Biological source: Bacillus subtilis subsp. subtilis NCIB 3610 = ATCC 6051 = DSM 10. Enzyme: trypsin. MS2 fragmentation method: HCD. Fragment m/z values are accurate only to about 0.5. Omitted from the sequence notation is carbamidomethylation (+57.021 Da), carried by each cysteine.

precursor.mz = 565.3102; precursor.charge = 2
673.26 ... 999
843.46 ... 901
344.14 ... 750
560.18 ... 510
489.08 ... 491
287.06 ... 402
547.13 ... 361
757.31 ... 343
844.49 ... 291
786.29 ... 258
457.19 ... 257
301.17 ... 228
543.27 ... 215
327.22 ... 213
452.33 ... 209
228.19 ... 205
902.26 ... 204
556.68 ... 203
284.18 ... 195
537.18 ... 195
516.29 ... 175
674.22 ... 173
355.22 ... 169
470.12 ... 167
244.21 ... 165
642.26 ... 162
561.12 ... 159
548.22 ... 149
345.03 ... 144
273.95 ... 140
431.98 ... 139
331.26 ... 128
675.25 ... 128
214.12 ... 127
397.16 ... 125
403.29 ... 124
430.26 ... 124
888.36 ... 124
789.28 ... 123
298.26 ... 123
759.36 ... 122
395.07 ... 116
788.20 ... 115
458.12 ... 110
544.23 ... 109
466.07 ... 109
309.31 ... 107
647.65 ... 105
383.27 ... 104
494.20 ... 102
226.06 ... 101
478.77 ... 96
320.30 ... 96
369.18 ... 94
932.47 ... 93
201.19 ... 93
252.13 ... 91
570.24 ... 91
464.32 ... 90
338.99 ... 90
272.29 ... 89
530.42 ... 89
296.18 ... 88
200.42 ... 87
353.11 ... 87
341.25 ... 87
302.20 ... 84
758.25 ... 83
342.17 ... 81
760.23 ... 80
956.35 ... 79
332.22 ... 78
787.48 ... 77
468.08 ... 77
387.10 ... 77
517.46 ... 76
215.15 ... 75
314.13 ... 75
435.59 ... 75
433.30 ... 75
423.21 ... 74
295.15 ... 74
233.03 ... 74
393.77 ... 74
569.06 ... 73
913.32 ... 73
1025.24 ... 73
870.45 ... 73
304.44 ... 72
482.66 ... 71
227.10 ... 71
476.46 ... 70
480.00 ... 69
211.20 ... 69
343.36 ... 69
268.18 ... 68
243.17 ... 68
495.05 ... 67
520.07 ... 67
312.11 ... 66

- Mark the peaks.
  226.06 is y2-H2O, 244.21 is y2, 287.06 is b2, 301.17 is y3, 344.14 is b3, 393.77 is y8²⁺, 457.19 is b4, 458.12 is b4 iso1, 478.77 is y10²⁺, 489.08 is y5, 560.18 is y6, 561.12 is y6 iso1, 570.24 is b5, 673.26 is y7, 674.22 is y7 iso1, 786.29 is y8, 787.48 is y8 iso1, 843.46 is y9, 844.49 is y9 iso1

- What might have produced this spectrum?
  [Acetyl]-MIGILAGMGPK
Assignment confidence: 99%

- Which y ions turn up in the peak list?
  y2, y3, y5, y6, y7, y8, y9 and y10.

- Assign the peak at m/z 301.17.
  Ion y3 is the peak at m/z 301.17: the last 3 residues (GPK), charge 1+.